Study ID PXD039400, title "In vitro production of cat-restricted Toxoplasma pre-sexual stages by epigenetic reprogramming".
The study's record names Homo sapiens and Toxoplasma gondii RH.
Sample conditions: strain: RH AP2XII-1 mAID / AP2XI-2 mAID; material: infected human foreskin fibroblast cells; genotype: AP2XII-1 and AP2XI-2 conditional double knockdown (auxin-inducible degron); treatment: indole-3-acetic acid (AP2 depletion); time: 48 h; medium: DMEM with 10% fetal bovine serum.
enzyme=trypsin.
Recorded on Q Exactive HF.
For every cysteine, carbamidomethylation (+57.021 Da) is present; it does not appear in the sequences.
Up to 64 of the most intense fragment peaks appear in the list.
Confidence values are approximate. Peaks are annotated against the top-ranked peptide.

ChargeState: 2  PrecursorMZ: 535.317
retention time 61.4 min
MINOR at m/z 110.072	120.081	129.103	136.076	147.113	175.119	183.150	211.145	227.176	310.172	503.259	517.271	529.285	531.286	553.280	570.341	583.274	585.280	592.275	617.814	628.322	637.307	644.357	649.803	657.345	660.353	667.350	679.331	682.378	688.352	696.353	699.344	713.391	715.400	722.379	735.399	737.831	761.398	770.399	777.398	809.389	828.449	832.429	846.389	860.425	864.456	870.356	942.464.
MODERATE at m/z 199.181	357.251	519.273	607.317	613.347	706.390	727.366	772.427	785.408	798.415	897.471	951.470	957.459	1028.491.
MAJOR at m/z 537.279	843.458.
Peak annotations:
147.11  y1
357.25  y3
644.36  y6
715.40  y7
772.43  y8
843.46  y9
227.18  b2
713.39  b8
129.10  y1-H2O
199.18  a2
Matches:
* LLAGADTAPLK (99%)
Monoisotopic mass: 1068.6179 Da
Bonds covered: 6 of 10
Protein: Immune mapped protein 2 N-terminal domain-containing protein (BN1205_027600, B9PS42)
Taxon: Toxoplasma gondii
Observed mass: 1068.619 Da
Residues the ladder does not order: D6-A8, P9-L10